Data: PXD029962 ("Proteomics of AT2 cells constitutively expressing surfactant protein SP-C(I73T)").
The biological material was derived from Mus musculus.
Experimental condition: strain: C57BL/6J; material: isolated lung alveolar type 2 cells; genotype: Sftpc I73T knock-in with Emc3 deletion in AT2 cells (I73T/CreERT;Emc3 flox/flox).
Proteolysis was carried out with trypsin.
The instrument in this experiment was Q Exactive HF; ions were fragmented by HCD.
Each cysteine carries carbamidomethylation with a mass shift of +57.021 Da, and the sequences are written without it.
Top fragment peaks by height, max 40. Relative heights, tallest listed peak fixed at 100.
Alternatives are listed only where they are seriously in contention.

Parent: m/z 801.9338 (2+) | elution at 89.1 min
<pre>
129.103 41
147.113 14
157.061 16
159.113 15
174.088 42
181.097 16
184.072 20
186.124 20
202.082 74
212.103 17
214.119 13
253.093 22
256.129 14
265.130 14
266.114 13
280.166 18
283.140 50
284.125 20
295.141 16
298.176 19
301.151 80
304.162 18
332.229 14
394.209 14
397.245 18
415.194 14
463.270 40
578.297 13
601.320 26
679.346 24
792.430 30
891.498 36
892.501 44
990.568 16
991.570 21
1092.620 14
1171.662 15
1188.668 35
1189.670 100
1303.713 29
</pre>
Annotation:
129.103  y1-H2O
147.113  y1
174.088  a2
184.072  b2-H2O
186.124  int. GK
202.082  b2
212.103  int. NP
214.119  int. VN
280.166  int. PTV-H2O
283.140  b3-H2O
284.125  b3-NH3
298.176  int. PTV
301.151  b3
332.229  y3
397.245  int. PTVV
415.194  b4
463.270  y4
578.297  y5
679.346  y6
792.430  y7
891.498  y8
990.568  y9
1188.668  y11
Proposed sequence: NSVNPTVVLTDMGKK
Match probability: 0.99
PTMs: none
Chemical formula: C68H119N19O23S
Theoretical neutral mass: 1601.8447 Da
Share of listed intensity explained: 62%
Bond coverage: 11 of 14
Protein's organism: Mus musculus
Termini: one end was not made by the enzyme
Order not shown by the fragments: N1-S2, P5-T6, G13-K14